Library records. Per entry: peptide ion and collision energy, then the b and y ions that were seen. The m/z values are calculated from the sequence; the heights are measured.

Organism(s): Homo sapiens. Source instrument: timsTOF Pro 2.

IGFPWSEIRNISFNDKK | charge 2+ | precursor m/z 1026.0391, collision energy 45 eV
651.35	100	y5
738.38	83	y6
965.51	73	y8
1121.61	62	y9
1547.80	14	b13

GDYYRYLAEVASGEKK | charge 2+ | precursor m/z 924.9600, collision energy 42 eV
548.30	100	y5
619.34	49	y6
718.41	38	y7
847.45	52	y8
1002.47	59	b8
1131.51	83	b9
1230.58	55	b10

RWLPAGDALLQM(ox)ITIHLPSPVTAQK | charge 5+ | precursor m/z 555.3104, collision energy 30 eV
275.17	68	y2
322.19	69	y6^2
447.26	55	y4
539.31	100	y10^2
546.32	54	y5
595.85	63	y11^2
643.38	64	y6
646.37	58	y12^2
702.91	75	y13^2
730.41	30	y7
827.46	88	y8
867.45	5	b8
940.55	45	y9